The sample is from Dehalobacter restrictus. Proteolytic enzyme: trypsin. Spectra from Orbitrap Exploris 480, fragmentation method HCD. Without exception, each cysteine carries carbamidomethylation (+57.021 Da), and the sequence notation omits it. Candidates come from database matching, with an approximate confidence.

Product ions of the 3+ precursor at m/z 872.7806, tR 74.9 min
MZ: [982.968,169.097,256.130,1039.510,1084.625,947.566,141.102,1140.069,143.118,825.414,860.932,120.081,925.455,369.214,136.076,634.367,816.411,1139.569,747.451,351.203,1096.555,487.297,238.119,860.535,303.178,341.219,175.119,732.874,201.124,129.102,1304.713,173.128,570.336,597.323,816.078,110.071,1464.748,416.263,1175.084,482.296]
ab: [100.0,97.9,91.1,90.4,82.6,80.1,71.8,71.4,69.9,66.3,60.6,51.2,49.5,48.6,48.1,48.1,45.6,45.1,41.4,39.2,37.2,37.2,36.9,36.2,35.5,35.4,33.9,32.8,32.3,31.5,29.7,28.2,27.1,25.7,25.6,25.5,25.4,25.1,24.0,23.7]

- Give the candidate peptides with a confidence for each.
  GIPASLLDEAGQCGYHSLLFALGAR
Probability correct: 0.99

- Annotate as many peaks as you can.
  982.968 (y18++); 169.097 (internal-PA); 256.130 (internal-PAS); 1039.510 (y19++); 1084.625 (y10); 947.566 (y9); 141.102 (internal-PA-CO); 1140.069 (y21++ isotope); 143.118 (a2); 825.414 (y15++); 860.932 (y16++); 120.081 (F immonium); 925.455 (y17++); 369.214 (internal-IPAS); 136.076 (Y immonium); 634.367 (y6); 816.411 (y15-H2O++); 1139.569 (y21++); 747.451 (y7); 487.297 (y5); 238.119 (internal-PAS-H2O); 860.535 (y8); 303.178 (y3); 175.119 (y1); 732.874 (y13++); 201.124 (internal-SL); 1304.713 (y12); 173.128 (internal-SL-CO); 597.323 (internal-PASLLD); 816.078 (y23+++); 110.071 (H immonium); 1464.748 (y13); 416.263 (y4); 1175.084 (y22++); 482.296 (internal-PASLL)